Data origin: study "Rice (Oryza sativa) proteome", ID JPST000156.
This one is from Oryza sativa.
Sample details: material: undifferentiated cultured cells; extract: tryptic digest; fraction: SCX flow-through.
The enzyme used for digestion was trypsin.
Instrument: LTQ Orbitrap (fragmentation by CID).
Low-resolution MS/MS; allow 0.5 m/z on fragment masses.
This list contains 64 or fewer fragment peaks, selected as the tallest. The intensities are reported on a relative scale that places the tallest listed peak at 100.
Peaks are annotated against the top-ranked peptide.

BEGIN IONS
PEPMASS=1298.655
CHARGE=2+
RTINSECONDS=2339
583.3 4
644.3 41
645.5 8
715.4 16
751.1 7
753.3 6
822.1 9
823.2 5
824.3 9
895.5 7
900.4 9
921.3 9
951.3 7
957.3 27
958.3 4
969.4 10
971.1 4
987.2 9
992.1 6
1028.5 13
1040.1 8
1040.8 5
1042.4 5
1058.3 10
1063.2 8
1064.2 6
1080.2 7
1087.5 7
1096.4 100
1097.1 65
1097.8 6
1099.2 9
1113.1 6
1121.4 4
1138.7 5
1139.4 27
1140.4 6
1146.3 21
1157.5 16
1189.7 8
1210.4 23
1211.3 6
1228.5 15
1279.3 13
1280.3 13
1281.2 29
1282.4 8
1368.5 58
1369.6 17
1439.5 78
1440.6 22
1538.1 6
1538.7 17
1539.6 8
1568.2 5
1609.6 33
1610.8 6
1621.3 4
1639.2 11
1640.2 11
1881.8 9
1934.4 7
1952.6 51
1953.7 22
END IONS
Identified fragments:
644.3: y6
645.5: y6+i
715.4: y7
900.4: y10
957.3: y11
958.3: y11+i
969.4: b12-H2O
987.2: b12
1028.5: y12
1058.3: b13
1087.5: y27-H2O²⁺
1096.4: y27²⁺
1099.2: y13
1139.4: b14-H2O
1140.4: b14-H2O+i
1146.3: y28²⁺
1157.5: b14
1189.7: y29²⁺
1210.4: b15-H2O
1211.3: b15-H2O+i
1228.5: b15
1279.3: y15-H2O
1280.3: y15-H2O+i
1368.5: y16
1369.6: y16+i
1439.5: y17
1440.6: y17+i
1538.7: y18
1539.6: y18+i
1609.6: y19
1610.8: y19+i
1881.8: b24
1952.6: b25
1953.7: b25+i
Top hit: FASVPSGGGGGIAVAAPTAAGGGAAPAEEAK, good
PTMs: none
Chemical formula: C112H178N32O39
Theoretical neutral mass: 2595.2929 Da
Share of listed intensity explained: 72%
Cleavages seen: 13 of 30